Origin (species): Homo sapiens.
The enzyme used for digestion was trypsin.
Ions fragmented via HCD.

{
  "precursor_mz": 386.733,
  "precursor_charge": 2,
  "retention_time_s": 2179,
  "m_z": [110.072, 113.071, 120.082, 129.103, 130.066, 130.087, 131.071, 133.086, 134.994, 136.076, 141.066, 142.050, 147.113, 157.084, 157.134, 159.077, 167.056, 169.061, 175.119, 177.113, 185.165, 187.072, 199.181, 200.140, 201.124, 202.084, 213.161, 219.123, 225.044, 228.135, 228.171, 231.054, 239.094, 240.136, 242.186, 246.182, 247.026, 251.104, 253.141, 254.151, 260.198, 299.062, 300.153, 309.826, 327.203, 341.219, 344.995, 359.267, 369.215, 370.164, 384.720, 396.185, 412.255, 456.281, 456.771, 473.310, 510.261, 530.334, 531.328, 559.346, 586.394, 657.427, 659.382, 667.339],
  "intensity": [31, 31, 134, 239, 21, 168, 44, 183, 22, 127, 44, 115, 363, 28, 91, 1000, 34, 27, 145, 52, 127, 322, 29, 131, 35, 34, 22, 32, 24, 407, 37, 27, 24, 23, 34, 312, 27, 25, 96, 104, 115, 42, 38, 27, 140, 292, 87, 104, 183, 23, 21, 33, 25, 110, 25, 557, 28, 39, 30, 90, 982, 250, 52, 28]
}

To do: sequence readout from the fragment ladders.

The precursor at m/z 386.733 with charge 2+ has a neutral mass of 771.451 Da.

y ladder (C-terminus first), start = water + proton (19.018):
y1 147.113: +128.095 = K
y2 246.182: +99.069 = V
y3 359.267: +113.085 = L/I
y4 473.310: +114.043 = N
y5 586.394: +113.084 = L/I
y6 657.427: +71.033 = A
Step from the final y ion to the whole peptide (MH+): 115.03 = maybe D

b ladder, starting at 1.007 for a proton, read from the N-terminus:
b? 187.072: +186.065 = possibly W, or A + D, or E + G
b? 300.153: +113.081 = L/I

The steps fix (115.03 Da)ALNLVK, where a mass stands for residues that they leave open. Mass does not tell L from I, so L stands for either.

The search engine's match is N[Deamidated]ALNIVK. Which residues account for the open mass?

115.03 = N[Deamidated] (calculated 115.027)
Its calculated mass is 771.449 Da, and the precursor gives 771.451.

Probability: 0.99
Fragment annotation:
y1 147.113
y2 246.182
y3 359.267
y4 473.310
y5 586.394
y6 657.427
b2 187.072
b3 300.153
y1-H2O 129.103
y1-NH3 130.087
y2-H2O 228.171
y4-NH3 456.281
b2-H2O 169.061
b4-H2O 396.185
b5-NH3 510.261
a2 159.077
int(IV-CO) 185.165
int(LN-CO) 200.140
int(IV) 213.161
int(LN) 228.135
int(NIV) 327.203
int(LNI) 341.219
int(ALNI) 412.255